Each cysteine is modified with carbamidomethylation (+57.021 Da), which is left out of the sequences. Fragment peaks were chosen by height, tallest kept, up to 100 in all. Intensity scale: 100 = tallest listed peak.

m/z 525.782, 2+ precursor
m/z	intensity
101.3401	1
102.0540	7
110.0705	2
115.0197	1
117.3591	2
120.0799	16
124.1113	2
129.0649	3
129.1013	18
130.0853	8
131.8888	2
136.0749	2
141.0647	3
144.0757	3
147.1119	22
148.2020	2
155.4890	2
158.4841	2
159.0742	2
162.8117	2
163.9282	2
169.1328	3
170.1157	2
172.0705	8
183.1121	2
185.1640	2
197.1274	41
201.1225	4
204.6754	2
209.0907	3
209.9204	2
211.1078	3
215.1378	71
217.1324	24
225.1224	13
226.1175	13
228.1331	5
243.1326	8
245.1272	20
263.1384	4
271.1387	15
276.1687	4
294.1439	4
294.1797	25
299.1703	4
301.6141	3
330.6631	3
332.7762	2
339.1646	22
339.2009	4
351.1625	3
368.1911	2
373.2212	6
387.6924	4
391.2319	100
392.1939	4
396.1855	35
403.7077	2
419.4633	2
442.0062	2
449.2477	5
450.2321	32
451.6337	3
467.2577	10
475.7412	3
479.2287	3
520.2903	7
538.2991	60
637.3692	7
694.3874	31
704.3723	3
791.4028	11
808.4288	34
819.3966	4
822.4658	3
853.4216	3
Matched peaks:
y1 +K	147.1119
y2 +F	294.1797
y3 +P	391.2319
y4 +F	538.2991
y5 +V	637.3692
y6 +G	694.3874
y7 +N	808.4288
b2 +EL	243.1326
y1-H2O	129.1013
y1-NH3	130.0853
y2-H2O	276.1687
y3-H2O	373.2212
y4-H2O	520.2903
y7-NH3	791.4028
b2-H2O	225.1224
b3-H2O	339.1646
b4-H2O	396.1855
a1	102.0540
a2	215.1378
int(NG-CO)	144.0757
int(NG)	172.0705
int(FP-CO)	217.1324
int(LN)	228.1331
int(FP)	245.1272
int(NGV)	271.1387
int(FPF)	392.1939
imm(F)	120.0799
Putative peptide: ELNGVFPFK
How sure: near certain
PTMs: none
Calculated mass: 1049.5546 Da
Intensity explained: 73%
Cleavages seen: 7 of 8
Measured neutral mass: 1049.549 Da
Order not shown by the fragments: E1-L2

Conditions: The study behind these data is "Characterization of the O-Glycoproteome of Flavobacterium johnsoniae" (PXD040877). The specimen is from Flavobacterium johnsoniae UW101. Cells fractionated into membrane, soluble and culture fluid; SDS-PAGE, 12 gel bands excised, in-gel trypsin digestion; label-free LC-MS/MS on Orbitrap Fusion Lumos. Digested with trypsin. Instrument | Orbitrap Fusion Lumos.